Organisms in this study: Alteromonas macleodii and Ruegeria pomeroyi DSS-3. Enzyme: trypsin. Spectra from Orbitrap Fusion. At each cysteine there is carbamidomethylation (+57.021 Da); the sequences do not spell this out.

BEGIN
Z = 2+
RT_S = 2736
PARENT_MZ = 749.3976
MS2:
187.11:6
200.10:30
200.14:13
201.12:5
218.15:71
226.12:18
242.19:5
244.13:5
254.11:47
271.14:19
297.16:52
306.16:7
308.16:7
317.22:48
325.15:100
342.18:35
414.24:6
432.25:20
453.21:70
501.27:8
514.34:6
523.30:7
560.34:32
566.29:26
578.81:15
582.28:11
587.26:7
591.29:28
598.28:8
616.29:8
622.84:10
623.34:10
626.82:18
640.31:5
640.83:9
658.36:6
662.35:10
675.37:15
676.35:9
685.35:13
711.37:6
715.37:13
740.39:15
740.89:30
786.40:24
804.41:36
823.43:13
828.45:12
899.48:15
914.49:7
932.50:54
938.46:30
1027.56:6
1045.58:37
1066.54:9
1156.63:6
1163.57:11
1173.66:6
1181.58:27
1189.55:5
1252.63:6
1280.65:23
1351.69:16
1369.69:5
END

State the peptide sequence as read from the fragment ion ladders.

Since the precursor at m/z 749.3976 has charge 2+, its neutral mass is 1496.781 Da.

From a start of water plus a proton (19.018), the y ions read from the C-terminal end:
y2 218.15: +199.13 = a gap (could be A + K, in either order)
y3 317.22: +99.07 = V
y4 432.25: +115.03 = D
y5 560.34: +128.09 = K
y6 675.37: +115.03 = D
y7 804.41: +129.04 = E
y8 932.50: +128.09 = K
y9 1045.58: +113.08 = L/I
Mass difference, last y ion to MH+: 452.21 = a gap, left open

b-ion ladder, read starting at the N-terminus, from a single proton (1.007):
b? 254.11: +253.10 = a gap, left open
b? 325.15: +71.04 = A
b? 453.21: +128.06 = Q
b? 566.29: +113.08 = L/I
b? 823.43: +257.14 = a gap (could be E + K, or R + T, in either order)
b? 938.46: +115.03 = D
b? 1066.54: +128.08 = K
b? 1181.58: +115.04 = D
b? 1280.65: +99.07 = V
b? 1351.69: +71.04 = A
Between the last b ion and the whole peptide (MH+ - H2O): 128.09 = K

That gives {253.10}AQLKEDKDVAK; these steps do not settle the rest. Leu and Ile weigh the same, so both are written L.

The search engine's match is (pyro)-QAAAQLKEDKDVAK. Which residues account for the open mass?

Gap 253.10 -> (pyro)-QAA (253.106)
The whole peptide comes to 1496.783 Da, against 1496.781 measured.

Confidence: high
Annotation:
ion	m/z
internal AQ	200.10
y2-H2O	200.14
y2-NH3	201.12
y2	218.15
a3	226.12
internal LK	242.19
internal DK	244.13
b3	254.11
internal AAQ	271.14
a4	297.16
y3	317.22
b4	325.15
internal AAAQ	342.18
y4-H2O	414.24
y4	432.25
b5	453.21
internal KEDK	501.27
y9^2+	523.30
y5	560.34
b6	566.29
y10-NH3^2+	578.81
b11-H2O^2+	582.28
b11^2+	591.29
y11^2+	622.84
y11^2+ M+1	623.34
b12^2+	640.83
y12^2+	658.36
y6	675.37
b13^2+	676.35
parent-H2O^2+	740.39
parent-NH3^2+	740.89
y7-H2O	786.40
y7	804.41
b8	823.43
y8-H2O	914.49
y8	932.50
b9	938.46
y9	1045.58
b10	1066.54
y10-NH3	1156.63
b11-H2O	1163.57
b11	1181.58
b12	1280.65
b13	1351.69